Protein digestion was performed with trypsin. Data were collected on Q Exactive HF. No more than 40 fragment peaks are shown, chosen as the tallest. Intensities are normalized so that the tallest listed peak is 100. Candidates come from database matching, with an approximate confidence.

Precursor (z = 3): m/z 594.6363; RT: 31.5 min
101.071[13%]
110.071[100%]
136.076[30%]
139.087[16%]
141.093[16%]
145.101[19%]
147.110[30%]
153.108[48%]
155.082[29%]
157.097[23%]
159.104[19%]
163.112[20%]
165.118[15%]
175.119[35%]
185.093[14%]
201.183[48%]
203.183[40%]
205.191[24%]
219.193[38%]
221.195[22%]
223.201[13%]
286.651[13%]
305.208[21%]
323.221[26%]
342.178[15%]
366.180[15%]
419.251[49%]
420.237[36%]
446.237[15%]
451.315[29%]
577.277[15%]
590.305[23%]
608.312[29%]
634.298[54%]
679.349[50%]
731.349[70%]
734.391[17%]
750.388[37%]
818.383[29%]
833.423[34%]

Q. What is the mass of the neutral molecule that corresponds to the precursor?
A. The value is 1780.887 Da, the product of (m/z − 1.00728) and 3.

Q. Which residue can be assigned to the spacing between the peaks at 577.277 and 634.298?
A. Gap 57.021: glycine (G), residue mass 57.021.

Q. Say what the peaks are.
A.
ion	m/z
y1 +R	175.119
y4 +SPS	446.237
y5 +M	577.277
y6 +G	634.298
y7 +P	731.349
y7^2	366.180
y8 +S	818.383
b1 +(itraq8)-D	420.237
b3 +TS	608.312
b4 +A	679.349
b5 +A	750.388
y3-NH3	342.178
b3-H2O	590.305
b6-H2O	833.423

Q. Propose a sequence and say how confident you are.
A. (itraq8)-DTSAATLSPGMSPSR
Chance of being right: 0.99

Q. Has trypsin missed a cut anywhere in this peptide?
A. Count: 0.

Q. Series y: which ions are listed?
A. y1, y4, y5, y6, y7 and y8.

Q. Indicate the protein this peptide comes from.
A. Testis expressed 264, ER-phagy receptor (A0A8C2P6T8), residues 237 to 251; number of other genes with the same peptide: 2.

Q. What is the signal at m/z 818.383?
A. The peak at m/z 818.383 is assigned to y8, which represents the last 8 residues (SPGMSPSR), charge 1+.